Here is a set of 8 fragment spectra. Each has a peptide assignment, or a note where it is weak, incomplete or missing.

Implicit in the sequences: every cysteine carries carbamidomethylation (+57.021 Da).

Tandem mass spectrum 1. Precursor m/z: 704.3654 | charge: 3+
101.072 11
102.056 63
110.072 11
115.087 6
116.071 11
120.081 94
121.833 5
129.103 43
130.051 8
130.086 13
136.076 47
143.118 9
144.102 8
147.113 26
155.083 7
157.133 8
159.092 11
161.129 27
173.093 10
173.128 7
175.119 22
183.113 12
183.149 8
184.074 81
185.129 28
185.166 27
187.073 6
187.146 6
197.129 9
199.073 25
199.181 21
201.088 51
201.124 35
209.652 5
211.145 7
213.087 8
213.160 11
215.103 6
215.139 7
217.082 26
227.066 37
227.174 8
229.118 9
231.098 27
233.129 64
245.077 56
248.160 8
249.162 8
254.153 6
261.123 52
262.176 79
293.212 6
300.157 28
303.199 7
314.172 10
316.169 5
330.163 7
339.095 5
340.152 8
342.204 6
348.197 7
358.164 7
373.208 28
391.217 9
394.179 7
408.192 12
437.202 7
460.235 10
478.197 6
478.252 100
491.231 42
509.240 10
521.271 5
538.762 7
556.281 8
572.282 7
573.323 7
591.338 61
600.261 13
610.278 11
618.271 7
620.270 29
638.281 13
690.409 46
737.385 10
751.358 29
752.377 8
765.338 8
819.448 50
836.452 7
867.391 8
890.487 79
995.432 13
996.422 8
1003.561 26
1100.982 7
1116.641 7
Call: EDLPYFTELLAEVISE(me)TK 0.75
Matched peaks:
147.113: y1
248.160: y2
391.217: y3
478.252: y4
591.338: y5
690.409: y6
819.448: y7
890.487: y8
1003.561: y9
1116.641: y10
245.077: b2
358.164: b3
618.271: b5
765.338: b6
995.432: b8
129.103: y1-H2O
130.086: y1-NH3
116.071: y2-NH3++
373.208: y3-H2O
460.235: y4-H2O
573.323: y5-H2O
227.066: b2-H2O
340.152: b3-H2O
437.202: b4-H2O
600.261: b5-H2O
102.056: a1
217.082: a2
330.163: a3
157.133: int LA-CO
173.093: int AE-CO
173.128: int IS-CO
183.113: int IS-H2O
183.149: int LP-CO
185.129: int LA
185.166: int VI-CO
199.181: int LL-CO
201.088: int AE
201.124: int IS
211.145: int LP
213.087: int TE-H2O
213.160: int VI
227.174: int LL
229.118: int DL
231.098: int TE
233.129: int PY-CO
261.123: int PY
300.157: int AEV
314.172: int LAE
342.204: int EVI
408.192: int PYF
509.240: int PYFT
638.281: int PYFTE
120.081: F immonium
136.076: Y immonium

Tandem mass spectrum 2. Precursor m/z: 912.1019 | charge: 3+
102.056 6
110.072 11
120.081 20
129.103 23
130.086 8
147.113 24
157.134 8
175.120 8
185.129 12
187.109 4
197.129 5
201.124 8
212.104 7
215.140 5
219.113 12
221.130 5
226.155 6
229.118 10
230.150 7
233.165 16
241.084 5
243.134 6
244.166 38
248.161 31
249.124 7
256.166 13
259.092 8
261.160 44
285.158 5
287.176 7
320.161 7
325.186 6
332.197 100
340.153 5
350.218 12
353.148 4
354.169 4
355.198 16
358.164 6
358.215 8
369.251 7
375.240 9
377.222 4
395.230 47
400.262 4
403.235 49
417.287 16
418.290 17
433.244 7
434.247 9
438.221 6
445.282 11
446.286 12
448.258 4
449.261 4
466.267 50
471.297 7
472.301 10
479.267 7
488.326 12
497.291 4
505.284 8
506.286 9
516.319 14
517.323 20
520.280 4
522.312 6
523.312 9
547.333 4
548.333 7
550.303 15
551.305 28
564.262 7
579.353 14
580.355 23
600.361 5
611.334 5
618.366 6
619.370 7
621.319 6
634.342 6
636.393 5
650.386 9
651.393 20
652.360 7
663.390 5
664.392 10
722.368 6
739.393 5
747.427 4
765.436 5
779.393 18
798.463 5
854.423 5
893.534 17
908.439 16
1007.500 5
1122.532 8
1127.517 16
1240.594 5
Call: IVHFNQDGTDLEELDVEGTTFEPK as its M+1 isotope 0.99
Matched peaks:
147.113: y1
244.166: y2
187.109: y3++
520.280: y4
621.319: y5
722.368: y6
779.393: y7
908.439: y8
1007.500: y9
1122.532: y10
350.218: b3
497.291: b4
611.334: b5
739.393: b6
854.423: b7
1127.517: b10
564.262: b10++
1240.594: b11
129.103: y1-H2O
130.086: y1-NH3
226.155: y2-H2O
355.198: y3-H2O
479.267: b4-H2O
340.153: int DLE-H2O
358.164: int DLE
102.056: E immonium
110.072: H immonium
120.081: F immonium

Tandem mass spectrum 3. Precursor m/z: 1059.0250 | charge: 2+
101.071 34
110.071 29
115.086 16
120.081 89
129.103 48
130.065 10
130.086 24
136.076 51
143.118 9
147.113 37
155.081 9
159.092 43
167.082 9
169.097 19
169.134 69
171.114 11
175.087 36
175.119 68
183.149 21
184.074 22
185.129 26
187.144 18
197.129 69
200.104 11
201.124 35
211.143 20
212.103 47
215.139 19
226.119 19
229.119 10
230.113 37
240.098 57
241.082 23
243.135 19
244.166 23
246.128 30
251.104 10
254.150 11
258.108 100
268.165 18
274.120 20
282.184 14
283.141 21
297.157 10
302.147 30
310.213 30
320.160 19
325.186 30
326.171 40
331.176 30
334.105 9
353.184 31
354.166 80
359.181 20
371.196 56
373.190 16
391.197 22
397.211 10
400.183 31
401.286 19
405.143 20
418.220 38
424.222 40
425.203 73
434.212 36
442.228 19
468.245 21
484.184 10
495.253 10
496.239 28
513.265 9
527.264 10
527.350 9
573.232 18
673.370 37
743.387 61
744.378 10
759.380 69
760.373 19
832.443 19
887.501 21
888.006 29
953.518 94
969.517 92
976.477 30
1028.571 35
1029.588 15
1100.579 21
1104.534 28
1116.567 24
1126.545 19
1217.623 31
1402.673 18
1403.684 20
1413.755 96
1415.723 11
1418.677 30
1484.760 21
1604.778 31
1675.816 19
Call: QEIAAWSNTFPLPVEGW(ox)R 0.60 or QEIAAWSNTFPLP(ox)VEGWR 0.05
The fragments leave the site open.
Matched peaks (top candidate):
175.119: y1
434.212: y3
759.380: y6
969.517: y8
1116.567: y9
1217.623: y10
1604.778: y13
1675.816: y14
258.108: b2
371.196: b3
442.228: b4
513.265: b5
359.181: y2-H2O
240.098: b2-H2O
241.082: b2-NH3
353.184: b3-H2O
354.166: b3-NH3
424.222: b4-H2O
425.203: b4-NH3
495.253: b5-H2O
496.239: b5-NH3
101.071: a1
230.113: a2
310.213: int LPV
326.171: int PVE
120.081: F immonium
159.092: W immonium

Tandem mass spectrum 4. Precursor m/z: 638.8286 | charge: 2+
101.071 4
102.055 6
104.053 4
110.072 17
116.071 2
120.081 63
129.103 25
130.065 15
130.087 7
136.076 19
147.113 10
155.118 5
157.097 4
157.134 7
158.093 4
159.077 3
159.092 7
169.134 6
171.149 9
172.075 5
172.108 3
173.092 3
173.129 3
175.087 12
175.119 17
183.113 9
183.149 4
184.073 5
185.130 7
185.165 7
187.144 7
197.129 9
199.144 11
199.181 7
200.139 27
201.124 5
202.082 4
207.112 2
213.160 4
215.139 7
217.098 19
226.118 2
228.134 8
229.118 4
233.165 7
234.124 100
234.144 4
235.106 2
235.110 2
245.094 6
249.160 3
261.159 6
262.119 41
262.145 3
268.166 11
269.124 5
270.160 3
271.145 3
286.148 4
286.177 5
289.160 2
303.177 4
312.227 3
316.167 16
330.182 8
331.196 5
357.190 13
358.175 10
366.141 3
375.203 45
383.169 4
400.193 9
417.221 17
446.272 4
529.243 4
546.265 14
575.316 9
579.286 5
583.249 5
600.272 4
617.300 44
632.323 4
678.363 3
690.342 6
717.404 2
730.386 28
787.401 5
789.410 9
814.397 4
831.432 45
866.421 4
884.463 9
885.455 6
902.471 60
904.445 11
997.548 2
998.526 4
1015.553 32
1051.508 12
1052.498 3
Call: unknown

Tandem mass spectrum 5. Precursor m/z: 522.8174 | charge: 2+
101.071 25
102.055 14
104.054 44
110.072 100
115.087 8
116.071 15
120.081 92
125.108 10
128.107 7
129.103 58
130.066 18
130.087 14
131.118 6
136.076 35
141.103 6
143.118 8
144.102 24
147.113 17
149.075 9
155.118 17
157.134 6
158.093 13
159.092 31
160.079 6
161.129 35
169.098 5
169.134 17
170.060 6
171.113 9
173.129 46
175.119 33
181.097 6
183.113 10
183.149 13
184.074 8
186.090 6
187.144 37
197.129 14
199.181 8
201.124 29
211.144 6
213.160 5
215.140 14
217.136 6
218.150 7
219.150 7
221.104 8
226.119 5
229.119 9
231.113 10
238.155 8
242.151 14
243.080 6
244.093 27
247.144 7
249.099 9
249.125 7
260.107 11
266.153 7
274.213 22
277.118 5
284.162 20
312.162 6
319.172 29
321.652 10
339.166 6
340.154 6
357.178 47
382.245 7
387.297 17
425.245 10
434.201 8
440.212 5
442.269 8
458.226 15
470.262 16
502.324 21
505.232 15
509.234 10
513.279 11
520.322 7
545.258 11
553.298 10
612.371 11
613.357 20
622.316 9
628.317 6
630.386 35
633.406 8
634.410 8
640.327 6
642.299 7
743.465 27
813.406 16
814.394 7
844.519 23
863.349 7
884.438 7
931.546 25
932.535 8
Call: unidentified

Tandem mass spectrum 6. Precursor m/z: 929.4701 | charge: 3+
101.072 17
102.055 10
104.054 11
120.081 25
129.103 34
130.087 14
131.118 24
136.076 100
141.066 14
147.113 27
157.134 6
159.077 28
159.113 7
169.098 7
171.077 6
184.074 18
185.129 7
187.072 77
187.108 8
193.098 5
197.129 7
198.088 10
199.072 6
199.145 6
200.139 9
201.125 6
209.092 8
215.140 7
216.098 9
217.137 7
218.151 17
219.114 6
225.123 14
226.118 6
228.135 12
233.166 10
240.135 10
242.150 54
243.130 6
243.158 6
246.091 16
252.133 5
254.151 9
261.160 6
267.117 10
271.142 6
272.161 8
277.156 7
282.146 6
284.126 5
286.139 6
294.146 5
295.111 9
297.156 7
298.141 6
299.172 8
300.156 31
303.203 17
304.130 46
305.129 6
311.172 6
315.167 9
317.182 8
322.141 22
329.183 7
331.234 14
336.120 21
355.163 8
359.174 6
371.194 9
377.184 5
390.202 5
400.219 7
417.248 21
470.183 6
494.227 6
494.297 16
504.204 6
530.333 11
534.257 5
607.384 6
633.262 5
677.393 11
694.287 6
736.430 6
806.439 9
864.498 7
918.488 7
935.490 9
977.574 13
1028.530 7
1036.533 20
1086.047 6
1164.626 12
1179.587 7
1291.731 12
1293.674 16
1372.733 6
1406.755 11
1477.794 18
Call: GELQSVDGYMNIALEKTEEFINGVK as its M+2 isotope 0.98
Matched peaks:
147.113: y1
303.203: y3
417.248: y4
530.333: y5
677.393: y6
806.439: y7
935.490: y8
1036.533: y9
1164.626: y10
1293.674: y11
1406.755: y12
1477.794: y13
918.488: y16++
1028.530: y18++
1086.047: y19++
187.072: b2
300.156: b3
129.103: y1-H2O
130.087: y1-NH3
400.219: y4-NH3
282.146: b3-H2O
159.077: a2
272.161: a3
157.134: int IA-CO
159.113: int SV-CO
169.098: int SV-H2O
185.129: int IA
187.108: int SV
198.088: int QS-H2O
200.139: int NI-CO
216.098: int QS
228.135: int NI
233.166: int FI-CO
242.150: int LQ
246.091: int MN
261.160: int FI
267.117: int YM-CO
271.142: int NGV
295.111: int YM
297.156: int QSV-H2O
299.172: int NIA
311.172: int LQS-H2O
315.167: int QSV
329.183: int LQS
336.120: int DGY
359.174: int MNI
371.194: int ELQ
390.202: int EFI
101.072: Q immonium
102.055: E immonium
104.054: M immonium
120.081: F immonium
136.076: Y immonium

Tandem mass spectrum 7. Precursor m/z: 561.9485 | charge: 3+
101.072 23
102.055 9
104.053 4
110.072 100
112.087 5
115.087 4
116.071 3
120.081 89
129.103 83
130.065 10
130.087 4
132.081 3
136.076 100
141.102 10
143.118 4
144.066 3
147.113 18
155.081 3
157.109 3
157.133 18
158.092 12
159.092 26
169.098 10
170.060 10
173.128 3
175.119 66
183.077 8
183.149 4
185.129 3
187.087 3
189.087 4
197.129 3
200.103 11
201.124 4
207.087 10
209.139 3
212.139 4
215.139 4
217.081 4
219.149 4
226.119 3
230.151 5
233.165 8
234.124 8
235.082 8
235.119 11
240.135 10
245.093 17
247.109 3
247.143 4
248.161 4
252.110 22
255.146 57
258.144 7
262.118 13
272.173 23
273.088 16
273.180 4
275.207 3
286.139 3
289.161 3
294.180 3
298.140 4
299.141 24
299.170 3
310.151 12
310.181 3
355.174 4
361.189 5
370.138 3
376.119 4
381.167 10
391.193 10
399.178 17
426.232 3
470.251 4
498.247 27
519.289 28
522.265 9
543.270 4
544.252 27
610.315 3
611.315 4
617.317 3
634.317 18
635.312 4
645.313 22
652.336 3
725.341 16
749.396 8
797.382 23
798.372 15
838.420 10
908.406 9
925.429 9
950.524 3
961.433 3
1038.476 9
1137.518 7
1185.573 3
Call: HNFVFLQYDKTDR as its M+1 isotope 0.99
Matched peaks:
175.119: y1
391.193: y3
519.289: y4
634.317: y5
797.382: y6
925.429: y7
1185.573: y9
252.110: b2
399.178: b3
498.247: b4
645.313: b5
157.109: y1-H2O
158.092: y1-NH3
908.406: y7-NH3
235.082: b2-NH3
381.167: b3-H2O
470.251: a4
617.317: a5
189.087: int TD-CO
212.139: int KT-H2O
217.081: int TD
219.149: int FV-CO
230.151: int KT
234.124: int NF-CO
247.143: int FV
262.118: int NF
361.189: int NFV
101.072: Q immonium
110.072: H immonium
112.087: R-NH3 immonium
120.081: F immonium
136.076: Y immonium

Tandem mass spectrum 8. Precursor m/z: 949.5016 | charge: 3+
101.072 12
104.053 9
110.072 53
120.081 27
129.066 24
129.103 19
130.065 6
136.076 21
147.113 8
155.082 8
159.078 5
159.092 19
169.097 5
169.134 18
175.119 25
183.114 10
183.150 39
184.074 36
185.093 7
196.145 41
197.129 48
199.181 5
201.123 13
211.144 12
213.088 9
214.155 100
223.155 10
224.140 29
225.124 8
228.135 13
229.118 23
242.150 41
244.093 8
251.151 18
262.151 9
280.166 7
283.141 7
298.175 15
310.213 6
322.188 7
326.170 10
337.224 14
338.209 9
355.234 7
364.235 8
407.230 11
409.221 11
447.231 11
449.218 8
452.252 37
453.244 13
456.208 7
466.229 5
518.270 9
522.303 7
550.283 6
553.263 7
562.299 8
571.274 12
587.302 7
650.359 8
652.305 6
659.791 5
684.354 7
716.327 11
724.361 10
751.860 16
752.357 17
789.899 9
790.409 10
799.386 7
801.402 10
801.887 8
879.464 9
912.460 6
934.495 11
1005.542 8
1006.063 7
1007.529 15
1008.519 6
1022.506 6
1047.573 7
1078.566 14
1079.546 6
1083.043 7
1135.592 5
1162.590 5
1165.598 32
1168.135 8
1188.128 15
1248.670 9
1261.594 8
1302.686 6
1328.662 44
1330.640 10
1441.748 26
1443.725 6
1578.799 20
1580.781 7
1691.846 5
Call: QILDPISASDLLHLYSAQTQQLFSR as its M+2 isotope 0.99
Matched peaks:
175.119: y1
262.151: y2
409.221: y3
522.303: y4
650.359: y5
879.464: y7
1007.529: y8
1078.566: y9
1165.598: y10
1328.662: y11
1441.748: y12
1578.799: y13
789.899: y13++
1083.043: y19++
1188.128: y21++
242.150: b2
355.234: b3
224.140: b2-H2O
225.124: b2-NH3
337.224: b3-H2O
338.209: b3-NH3
452.252: b4-H2O
550.283: b5-NH3
1022.506: b10-H2O
1135.592: b11-H2O
1248.670: b12-H2O
101.072: a1
214.155: a2
159.078: int SA
183.114: int IS-H2O
183.150: int PI-CO
185.093: int DP-CO
201.123: int IS
211.144: int PI
213.088: int DP
223.155: int LH-CO
229.118: int LD
251.151: int LH
280.166: int PIS-H2O
298.175: int PIS
326.170: int LDP
364.235: int LLH
571.274: int PISASD
110.072: H immonium
120.081: F immonium
136.076: Y immonium

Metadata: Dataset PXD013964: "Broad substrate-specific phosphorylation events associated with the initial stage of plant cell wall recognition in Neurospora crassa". Species sampled: Neurospora crassa. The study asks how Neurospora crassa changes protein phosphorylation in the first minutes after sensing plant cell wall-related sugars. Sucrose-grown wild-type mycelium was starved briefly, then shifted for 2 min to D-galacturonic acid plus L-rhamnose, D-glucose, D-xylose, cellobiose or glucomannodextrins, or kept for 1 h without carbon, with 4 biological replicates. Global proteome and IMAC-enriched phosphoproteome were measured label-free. Conditions of this sample: strain: FGSC 2489; genotype: wild type; medium: Vogel's salts, pre-grown on 2% sucrose; treatment: D-galacturonic acid + L-rhamnose; dose: 1 mM each; time: 2 minute. Protein digestion was performed with trypsin. The measurements were made on Q Exactive.